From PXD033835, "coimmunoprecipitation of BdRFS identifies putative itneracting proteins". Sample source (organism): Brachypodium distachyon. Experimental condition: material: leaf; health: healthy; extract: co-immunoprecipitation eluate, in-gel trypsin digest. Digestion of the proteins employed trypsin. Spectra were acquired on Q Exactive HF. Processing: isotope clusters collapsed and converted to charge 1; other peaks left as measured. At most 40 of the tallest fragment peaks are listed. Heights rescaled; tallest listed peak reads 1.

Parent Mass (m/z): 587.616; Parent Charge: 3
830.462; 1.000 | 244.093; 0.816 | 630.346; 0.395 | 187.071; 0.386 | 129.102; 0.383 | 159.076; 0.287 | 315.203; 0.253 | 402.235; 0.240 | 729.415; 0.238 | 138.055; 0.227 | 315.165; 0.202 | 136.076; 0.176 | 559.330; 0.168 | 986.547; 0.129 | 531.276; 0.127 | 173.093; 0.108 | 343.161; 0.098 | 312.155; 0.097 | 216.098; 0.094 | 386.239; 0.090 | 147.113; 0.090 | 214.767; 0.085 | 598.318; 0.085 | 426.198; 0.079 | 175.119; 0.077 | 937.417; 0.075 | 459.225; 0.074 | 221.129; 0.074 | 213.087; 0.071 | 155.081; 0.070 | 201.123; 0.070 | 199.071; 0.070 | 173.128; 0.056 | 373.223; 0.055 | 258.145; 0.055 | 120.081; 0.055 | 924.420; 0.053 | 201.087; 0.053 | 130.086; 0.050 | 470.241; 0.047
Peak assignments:
* 129.102 = y1-H2O
* 386.239 = b4
* 147.113 = y1
* 598.318 = b6
* 937.417 = y8
* 120.081 = F immonium
* 130.086 = y1-NH3
Call: SGKIPDPESTDNPEFK
Estimated confidence: 0.90
Alternative assignments: none in contention
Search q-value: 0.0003
Species: Brachypodium distachyon
Observed mass: 1759.826 Da
Order taken from the database: S1-I4, P5-D6, P7-E8, S9-F15